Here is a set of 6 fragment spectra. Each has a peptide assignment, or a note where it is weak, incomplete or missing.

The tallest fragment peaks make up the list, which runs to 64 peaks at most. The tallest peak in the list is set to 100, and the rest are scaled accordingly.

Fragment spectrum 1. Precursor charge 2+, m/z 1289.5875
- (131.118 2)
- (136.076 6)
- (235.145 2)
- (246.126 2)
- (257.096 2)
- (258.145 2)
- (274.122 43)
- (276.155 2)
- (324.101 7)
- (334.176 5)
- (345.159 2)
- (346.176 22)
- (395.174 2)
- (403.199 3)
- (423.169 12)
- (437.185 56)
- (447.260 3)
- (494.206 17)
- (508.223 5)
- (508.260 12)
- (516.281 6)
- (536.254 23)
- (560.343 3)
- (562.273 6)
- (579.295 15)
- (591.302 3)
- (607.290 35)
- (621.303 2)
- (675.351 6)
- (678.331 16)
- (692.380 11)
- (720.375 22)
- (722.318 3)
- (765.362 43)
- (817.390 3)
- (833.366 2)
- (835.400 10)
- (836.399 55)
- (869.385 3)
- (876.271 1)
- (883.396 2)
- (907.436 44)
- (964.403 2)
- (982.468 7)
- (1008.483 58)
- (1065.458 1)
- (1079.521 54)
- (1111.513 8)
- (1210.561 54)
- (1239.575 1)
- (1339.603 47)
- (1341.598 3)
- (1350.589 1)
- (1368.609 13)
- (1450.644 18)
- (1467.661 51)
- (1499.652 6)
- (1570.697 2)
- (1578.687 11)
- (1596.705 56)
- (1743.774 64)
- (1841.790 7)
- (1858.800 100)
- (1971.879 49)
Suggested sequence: LC[Carbamidomethyl]YVALDFEQEMATAASSS[Formyl]SLEK [0.40]; alternatively LC[Carbamidomethyl]YVALDFEQEMATAASSSS[Formyl]LEK [0.40]; alternatively LC[Carbamidomethyl]YVALDFEQEMATAASS[Formyl]SSLEK [0.05]
Too few site-determining ions to place the modification firmly.
Fragment assignments under the best match: 136.076: immonium Y, 246.126: a2, 258.145: y2-H2O, 274.122: b2, 276.155: y2, 324.101: internal C[Carbamidomethyl]Y, 334.176: internal YVA, 423.169: internal C[Carbamidomethyl]YV, 437.185: b3, 447.260: internal YVAL, 494.206: internal C[Carbamidomethyl]YVA, 508.260: a4, 536.254: b4, 579.295: a5, 591.302: y5, 607.290: b5, 678.331: y6, 692.380: a6, 720.375: b6, 765.362: y7, 817.390: b7-H2O, 835.400: b7, 836.399: y8, 907.436: y9, 982.468: b8, 1008.483: y10, 1079.521: y11, 1111.513: b9, 1210.561: y12, 1239.575: b10, 1339.603: y13, 1368.609: b11, 1450.644: y14-NH3, 1467.661: y14, 1499.652: b12, 1570.697: b13, 1578.687: y15-H2O, 1596.705: y15, 1743.774: y16, 1858.800: y17, 1971.879: y18

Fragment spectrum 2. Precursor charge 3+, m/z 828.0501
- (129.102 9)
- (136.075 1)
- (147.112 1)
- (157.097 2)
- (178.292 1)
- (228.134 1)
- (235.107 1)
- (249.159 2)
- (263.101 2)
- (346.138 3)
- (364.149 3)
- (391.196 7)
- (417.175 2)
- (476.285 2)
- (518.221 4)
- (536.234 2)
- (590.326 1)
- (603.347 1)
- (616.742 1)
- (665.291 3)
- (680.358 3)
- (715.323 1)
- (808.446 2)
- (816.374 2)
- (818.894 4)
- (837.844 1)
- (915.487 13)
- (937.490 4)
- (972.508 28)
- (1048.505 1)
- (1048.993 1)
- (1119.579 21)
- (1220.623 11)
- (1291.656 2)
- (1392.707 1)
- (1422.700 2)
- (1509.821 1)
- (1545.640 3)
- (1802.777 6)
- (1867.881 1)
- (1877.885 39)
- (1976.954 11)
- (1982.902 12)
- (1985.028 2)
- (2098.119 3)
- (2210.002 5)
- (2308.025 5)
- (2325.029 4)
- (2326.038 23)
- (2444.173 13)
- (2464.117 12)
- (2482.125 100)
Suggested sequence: GVDDLDFFIGDEAIEKPTYATK plus a calcium ion in place of two protons (+37.947 Da), site not determined [0.40]
Fragment assignments: 129.102: a2, 136.075: immonium Y, 147.112: y1, 157.097: b2, 680.358: y6, 808.446: y7, 937.490: y8, 1048.505: y18++, 1422.700: y13, 1545.640: b14, 1802.777: b16, 1982.902: y17, 2308.025: y20-H2O, 2326.038: y20, 2482.125: prec

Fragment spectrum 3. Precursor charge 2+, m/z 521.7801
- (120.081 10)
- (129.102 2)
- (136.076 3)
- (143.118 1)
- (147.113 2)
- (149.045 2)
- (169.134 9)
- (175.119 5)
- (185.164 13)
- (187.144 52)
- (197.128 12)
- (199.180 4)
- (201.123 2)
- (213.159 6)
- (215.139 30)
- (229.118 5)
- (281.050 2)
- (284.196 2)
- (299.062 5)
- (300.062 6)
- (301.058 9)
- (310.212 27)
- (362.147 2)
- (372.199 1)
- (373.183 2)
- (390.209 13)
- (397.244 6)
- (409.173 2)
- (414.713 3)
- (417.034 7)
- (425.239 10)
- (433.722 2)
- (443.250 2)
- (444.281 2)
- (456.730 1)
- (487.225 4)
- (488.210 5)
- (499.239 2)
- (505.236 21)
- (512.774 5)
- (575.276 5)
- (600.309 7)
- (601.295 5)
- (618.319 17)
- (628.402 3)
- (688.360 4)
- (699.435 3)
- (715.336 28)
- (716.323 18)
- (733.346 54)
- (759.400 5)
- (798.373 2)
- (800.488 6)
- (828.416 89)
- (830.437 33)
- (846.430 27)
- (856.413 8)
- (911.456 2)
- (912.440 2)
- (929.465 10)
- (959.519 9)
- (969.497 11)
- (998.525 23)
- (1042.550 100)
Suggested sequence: T[Dehydrated]LLDIDNTR [0.25]; alternatively TLLD[Dehydrated]IDNTR [0.20]
Too few site-determining ions to place the modification firmly.
Fragment assignments under the best match: 169.134: a2, 175.119: y1, 197.128: b2, 201.123: internal LD-CO, 229.118: internal LD, 310.212: b3, 372.199: y3-H2O, 373.183: y3-NH3, 390.209: y3, 397.244: a4, 414.713: y7-H2O++, 425.239: b4, 487.225: y4-H2O, 488.210: y4-NH3, 505.236: y4, 512.774: prec-H2O++, 600.309: y5-H2O, 601.295: y5-NH3, 618.319: y5, 715.336: y6-H2O, 716.323: y6-NH3, 733.346: y6, 828.416: y7-H2O, 846.430: y7, 959.519: y8, 1042.550: prec

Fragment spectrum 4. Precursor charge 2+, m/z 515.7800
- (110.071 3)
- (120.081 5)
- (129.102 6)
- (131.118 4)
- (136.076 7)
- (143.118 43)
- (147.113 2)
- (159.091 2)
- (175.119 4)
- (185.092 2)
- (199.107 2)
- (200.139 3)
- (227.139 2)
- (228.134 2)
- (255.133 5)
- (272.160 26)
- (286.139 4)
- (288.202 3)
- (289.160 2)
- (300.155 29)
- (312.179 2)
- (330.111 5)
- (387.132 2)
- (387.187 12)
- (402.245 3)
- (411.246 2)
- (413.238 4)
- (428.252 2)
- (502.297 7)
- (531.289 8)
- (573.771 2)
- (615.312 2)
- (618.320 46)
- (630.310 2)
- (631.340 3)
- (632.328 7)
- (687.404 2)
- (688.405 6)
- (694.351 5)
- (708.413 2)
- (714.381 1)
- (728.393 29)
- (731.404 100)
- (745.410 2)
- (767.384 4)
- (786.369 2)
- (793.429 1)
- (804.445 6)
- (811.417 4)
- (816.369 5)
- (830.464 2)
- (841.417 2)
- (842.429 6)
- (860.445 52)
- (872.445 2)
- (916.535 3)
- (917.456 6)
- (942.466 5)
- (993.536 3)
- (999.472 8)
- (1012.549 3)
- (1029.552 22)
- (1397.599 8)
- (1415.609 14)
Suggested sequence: [Carbamidomethyl]-IEISELNR [0.70]
Fragment assignments: 143.118: a1, 175.119: y1, 200.139: internal LN-CO, 228.134: internal LN, 272.160: a2, 289.160: y2, 300.155: b2, 402.245: y3, 413.238: b3, 531.289: y4, 618.320: y5, 714.381: y6-NH3, 731.404: y6, 842.429: y7-H2O, 860.445: y7

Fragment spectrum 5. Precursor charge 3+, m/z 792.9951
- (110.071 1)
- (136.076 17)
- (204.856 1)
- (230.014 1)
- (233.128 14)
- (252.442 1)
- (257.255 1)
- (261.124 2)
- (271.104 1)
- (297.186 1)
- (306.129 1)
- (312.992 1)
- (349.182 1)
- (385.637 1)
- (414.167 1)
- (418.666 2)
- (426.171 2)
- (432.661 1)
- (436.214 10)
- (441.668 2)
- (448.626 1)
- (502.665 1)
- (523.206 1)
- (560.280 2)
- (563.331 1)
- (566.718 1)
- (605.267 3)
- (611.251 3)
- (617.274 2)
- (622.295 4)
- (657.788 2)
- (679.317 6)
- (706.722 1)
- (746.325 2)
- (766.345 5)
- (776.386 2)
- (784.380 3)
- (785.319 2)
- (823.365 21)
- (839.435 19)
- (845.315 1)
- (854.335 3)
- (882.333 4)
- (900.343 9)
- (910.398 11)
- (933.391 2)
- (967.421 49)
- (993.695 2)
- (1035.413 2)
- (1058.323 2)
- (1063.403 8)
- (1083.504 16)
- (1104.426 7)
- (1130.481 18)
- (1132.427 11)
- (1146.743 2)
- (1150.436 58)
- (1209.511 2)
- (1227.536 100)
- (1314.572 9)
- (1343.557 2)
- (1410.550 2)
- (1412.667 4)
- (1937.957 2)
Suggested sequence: HGSGSGQSSS[Formyl]YSPYGSGSGWSSSR [0.75]; alternatively HGSGSGQSS[Formyl]SYSPYGSGSGWSSSR [0.05]; alternatively HGSGSGQS[Formyl]SSYSPYGSGSGWSSSR [0.05]
Too few site-determining ions to place the modification firmly.
Fragment assignments under the best match: 110.071: immonium H, 136.076: immonium Y, 233.128: internal PY-CO, 261.124: internal PY, 306.129: b7++, 349.182: y3, 426.171: b5, 436.214: y4, 441.668: b10-H2O++, 523.206: b11-H2O++, 566.718: b12-H2O++, 605.267: y5-NH3, 611.251: b7, 622.295: y5, 657.788: y13++, 679.317: y6, 766.345: y7, 785.319: b9, 823.365: y8, 882.333: b10-H2O, 900.343: b10, 910.398: y9, 967.421: y10, 1035.413: a11, 1063.403: b11, 1130.481: y11, 1132.427: b12-H2O, 1150.436: b12, 1227.536: y12, 1314.572: y13, 1410.550: b14

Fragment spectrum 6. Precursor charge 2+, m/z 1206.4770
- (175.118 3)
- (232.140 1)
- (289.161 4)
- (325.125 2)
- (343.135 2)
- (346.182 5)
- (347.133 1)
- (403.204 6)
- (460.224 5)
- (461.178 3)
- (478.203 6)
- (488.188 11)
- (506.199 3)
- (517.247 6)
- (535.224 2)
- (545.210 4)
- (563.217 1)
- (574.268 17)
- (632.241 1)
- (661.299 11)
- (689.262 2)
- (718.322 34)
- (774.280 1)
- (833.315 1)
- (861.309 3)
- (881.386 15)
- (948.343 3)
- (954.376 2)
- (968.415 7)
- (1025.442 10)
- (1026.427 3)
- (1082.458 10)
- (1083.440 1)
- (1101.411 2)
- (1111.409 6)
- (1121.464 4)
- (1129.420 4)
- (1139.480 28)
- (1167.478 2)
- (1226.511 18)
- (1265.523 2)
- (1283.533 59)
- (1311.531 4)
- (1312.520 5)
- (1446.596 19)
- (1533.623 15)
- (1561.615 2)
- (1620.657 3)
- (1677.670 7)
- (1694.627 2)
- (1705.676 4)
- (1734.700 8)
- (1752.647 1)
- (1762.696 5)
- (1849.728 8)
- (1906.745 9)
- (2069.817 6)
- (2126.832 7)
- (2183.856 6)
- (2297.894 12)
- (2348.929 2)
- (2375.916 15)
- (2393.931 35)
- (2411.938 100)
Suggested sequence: GGGGGGYGSGGS[Formyl]SYGSGGGSYGSGGGGGGGR [0.20]; alternatively GGGGGGYGSGGSS[Formyl]YGSGGGSYGSGGGGGGGR [0.05]; alternatively GGGGGGYGS[Formyl]GGSSYGSGGGSYGSGGGGGGGR [0.05]
Too few site-determining ions to place the modification firmly.
Fragment assignments under the best match: 175.118: y1, 232.140: y2, 289.161: y3, 325.125: b6-H2O, 343.135: b6, 346.182: y4, 403.204: y5, 460.224: y6, 478.203: a7, 488.188: b7-H2O, 506.199: b7, 517.247: y7, 535.224: a8, 545.210: b8-H2O, 563.217: b8, 574.268: y8, 632.241: b9-H2O, 661.299: y9, 689.262: b10-H2O, 718.322: y10, 861.309: b12-H2O, 881.386: y11, 948.343: b13-H2O, 968.415: y12, 1025.442: y13, 1082.458: y14, 1111.409: b14-H2O, 1121.464: y15-H2O, 1129.420: b14, 1139.480: y15, 1226.511: y16, 1265.523: y17-H2O, 1283.533: y17, 1446.596: y18, 1533.623: y19, 1694.627: b21, 1705.676: y21, 1762.696: y22, 1849.728: y23, 1906.745: y24, 2069.817: y25, 2126.832: y26, 2183.856: y27, 2297.894: y29, 2411.938: prec

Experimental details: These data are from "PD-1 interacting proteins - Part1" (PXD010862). The sample was sourced from Mus musculus. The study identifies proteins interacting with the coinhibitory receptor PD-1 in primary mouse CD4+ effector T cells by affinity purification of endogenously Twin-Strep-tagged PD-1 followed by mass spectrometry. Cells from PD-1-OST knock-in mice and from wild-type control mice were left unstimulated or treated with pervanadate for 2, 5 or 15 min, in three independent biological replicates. Protease for the digest: trypsin. Instrument for these spectra: Orbitrap Fusion Lumos. Fragment peaks have been charge-reduced to 1+ wherever their charge could be determined.